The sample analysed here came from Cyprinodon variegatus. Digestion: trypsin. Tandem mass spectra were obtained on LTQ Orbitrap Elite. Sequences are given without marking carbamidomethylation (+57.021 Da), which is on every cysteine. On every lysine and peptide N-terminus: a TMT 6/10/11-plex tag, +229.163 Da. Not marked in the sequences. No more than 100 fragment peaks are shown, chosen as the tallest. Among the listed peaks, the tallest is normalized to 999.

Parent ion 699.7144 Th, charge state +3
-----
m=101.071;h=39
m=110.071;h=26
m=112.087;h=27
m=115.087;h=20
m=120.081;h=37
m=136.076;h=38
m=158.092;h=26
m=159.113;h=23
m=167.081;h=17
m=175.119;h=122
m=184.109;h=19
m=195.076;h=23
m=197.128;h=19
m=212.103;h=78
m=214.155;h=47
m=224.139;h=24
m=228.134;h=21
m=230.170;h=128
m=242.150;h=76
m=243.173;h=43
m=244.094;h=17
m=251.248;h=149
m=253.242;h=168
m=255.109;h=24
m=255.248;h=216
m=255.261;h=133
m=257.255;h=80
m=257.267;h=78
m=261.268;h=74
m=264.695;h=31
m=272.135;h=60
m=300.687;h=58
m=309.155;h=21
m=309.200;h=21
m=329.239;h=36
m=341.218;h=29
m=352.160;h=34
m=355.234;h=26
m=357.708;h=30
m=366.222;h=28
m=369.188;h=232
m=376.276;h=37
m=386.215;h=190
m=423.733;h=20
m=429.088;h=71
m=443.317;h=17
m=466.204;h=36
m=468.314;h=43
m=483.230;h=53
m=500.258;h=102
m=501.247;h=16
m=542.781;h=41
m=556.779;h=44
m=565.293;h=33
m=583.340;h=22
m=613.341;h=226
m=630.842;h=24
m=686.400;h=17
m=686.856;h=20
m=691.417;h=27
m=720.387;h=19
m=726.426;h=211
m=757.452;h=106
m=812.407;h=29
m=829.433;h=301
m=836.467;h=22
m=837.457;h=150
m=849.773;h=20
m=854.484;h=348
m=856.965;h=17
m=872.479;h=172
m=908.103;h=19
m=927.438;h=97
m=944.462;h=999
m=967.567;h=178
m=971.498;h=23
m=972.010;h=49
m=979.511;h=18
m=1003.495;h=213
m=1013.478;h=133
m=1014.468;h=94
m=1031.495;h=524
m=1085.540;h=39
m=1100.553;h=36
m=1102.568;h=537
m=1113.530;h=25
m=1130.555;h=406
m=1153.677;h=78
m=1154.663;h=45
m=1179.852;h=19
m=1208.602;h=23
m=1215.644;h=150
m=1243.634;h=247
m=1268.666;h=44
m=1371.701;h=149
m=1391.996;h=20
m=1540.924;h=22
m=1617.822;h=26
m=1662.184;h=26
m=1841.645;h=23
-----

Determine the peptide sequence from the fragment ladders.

The precursor appears at m/z 699.7144 with charge 3+; its neutral mass is 2096.121 Da.

From the C-terminus, the y series, with water plus one proton (19.018) as its origin:
y1 175.119: +156.101 = R
y3 386.215: +211.096 = perhaps N + P (order unknown)
y4 500.258: +114.043 = N
y5 613.341: +113.083 = L/I
y6 726.426: +113.085 = L/I
y7 854.484: +128.058 = Q
y8 967.567: +113.083 = L/I
y10 1153.677: +186.110 = perhaps S + V (order unknown)
Difference between MH+ and the last y ion: 943.45 = a gap, not read here

b ions: N-terminus first, starting mass one proton (1.007):
b1 329.239: +328.232 = V with the terminal +229.16
b ion 829.433: +500.194 = a gap, not read here
b ion 944.462: +115.029 = D
b ion 1031.495: +87.033 = S
b ion 1130.555: +99.060 = V
b ion 1371.701: +241.146 = perhaps L/I + Q (order unknown)

These singly charged ions give only part of the sequence: V[gap 500.194]DSVLQLLN[gap 211.096]R. I and L are not distinguished.

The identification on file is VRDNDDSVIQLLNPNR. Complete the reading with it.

The gap of 500.194 is RDND, calculated 500.198.
The gap of 211.096 is PN, calculated 211.096.
Whole peptide: calculated 2096.118 Da, measured 2096.121.

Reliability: high, 99%
Explained peaks:
101.071 → Q immonium
112.087 → R-NH3 immonium
158.092 → y(1)-NH3
175.119 → y(1)
184.109 → int NP-CO
212.103 → int NP
214.155 → int IQ-CO
228.134 → int LN
230.170 → whole tag
242.150 → int IQ
243.173 → b(2)^2
272.135 → y(2)-NH3
300.687 → b(3)^2
329.239 → b(1)
341.218 → int VIQ
355.234 → int IQL
357.708 → b(4)^2
369.188 → y(3)-NH3
386.215 → y(3)
468.314 → b(2)-NH3
483.230 → y(4)-NH3
500.258 → y(4)
556.779 → b(8)-H2O^2
583.340 → b(3)-NH3
613.341 → y(5)
726.426 → y(6)
812.407 → b(5)-NH3
829.433 → b(5)
837.457 → y(7)-NH3
854.484 → y(7)
927.438 → b(6)-NH3
944.462 → b(6)
967.567 → y(8)
1003.495 → a(7)
1013.478 → b(7)-H2O
1014.468 → b(7)-NH3
1031.495 → b(7)
1102.568 → a(8)
1113.530 → b(8)-NH3
1130.555 → b(8)
1153.677 → y(10)
1371.701 → b(10)